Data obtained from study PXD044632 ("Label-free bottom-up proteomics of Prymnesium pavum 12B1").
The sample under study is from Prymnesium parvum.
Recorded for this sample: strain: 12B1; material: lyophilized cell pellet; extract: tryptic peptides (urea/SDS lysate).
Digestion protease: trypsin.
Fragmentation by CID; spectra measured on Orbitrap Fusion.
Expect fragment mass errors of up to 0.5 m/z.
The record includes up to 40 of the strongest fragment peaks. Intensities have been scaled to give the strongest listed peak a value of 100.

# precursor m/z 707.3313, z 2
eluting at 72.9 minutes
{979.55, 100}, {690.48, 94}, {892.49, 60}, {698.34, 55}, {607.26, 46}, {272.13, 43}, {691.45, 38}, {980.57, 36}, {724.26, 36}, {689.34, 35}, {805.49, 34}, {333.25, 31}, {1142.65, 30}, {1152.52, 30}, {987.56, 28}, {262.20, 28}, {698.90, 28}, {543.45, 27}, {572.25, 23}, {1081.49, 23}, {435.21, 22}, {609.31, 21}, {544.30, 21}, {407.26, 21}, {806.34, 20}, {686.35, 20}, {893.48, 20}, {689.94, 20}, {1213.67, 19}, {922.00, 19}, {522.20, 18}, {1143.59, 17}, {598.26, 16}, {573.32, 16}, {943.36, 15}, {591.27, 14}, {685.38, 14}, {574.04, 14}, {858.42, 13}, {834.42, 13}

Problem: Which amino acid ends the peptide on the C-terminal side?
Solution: R (arginine).

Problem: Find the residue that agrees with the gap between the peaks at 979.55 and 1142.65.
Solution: It works out to 163.10, which fits tyrosine (Y) (residue mass 163.06).

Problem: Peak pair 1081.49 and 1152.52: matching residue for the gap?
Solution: Gap: 71.03 | Match: alanine (A) | Residue mass: 71.04

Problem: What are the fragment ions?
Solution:
262.20,y2 +SR
333.25,y3 +A
690.48,y6 +PFL
805.49,y7 +D
892.49,y8 +S
979.55,y9 +S
1142.65,y10 +Y
1213.67,y11 +A
607.26,y11++
272.13,b3 +AEA
435.21,b4 +Y
522.20,b5 +S
609.31,b6 +S
724.26,b7 +D
1081.49,b10 +PFL
1152.52,b11 +A
591.27,b6-H2O
407.26,a4
698.34,precursor-H2O++
691.45,y6 isotope
806.34,y7 isotope
893.48,y8 isotope
980.57,y9 isotope
1143.59,y10 isotope

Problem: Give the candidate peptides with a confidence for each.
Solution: AEAYSSDPFLASR (confidence 99%)